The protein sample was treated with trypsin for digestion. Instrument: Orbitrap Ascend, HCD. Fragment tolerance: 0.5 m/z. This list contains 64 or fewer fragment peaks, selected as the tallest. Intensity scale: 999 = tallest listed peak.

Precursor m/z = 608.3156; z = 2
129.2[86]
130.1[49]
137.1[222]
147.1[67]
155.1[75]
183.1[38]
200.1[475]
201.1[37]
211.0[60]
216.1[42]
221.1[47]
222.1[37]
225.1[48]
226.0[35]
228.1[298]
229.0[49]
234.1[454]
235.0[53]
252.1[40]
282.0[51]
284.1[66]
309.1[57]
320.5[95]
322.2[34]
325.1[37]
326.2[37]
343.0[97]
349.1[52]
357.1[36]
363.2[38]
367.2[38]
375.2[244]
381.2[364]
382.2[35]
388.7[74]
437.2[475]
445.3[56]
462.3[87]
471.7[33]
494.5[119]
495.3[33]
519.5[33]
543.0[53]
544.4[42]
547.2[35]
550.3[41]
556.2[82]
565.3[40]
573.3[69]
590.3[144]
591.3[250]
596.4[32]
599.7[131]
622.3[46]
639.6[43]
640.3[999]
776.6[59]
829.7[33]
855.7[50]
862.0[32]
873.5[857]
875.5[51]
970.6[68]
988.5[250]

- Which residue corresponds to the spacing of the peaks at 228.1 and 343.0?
  The gap equals 114.9 and corresponds to aspartate (D), which has a residue mass of 115.0.

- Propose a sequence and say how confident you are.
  {"NIDPK(+8)PC(cam)TPR(+10)": "99%"}

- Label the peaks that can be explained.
  y5 640.3; y7 873.5; a2 200.1; y7(2+) 437.2; b2 228.1; y8 988.5; parent-18(2+) 599.7; b3 343.0; y5(2+) 320.5; y8-18 970.6; y5-18 622.3; b3-17 326.2; b3-18 325.1

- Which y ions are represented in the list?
  y5, y7 and y8.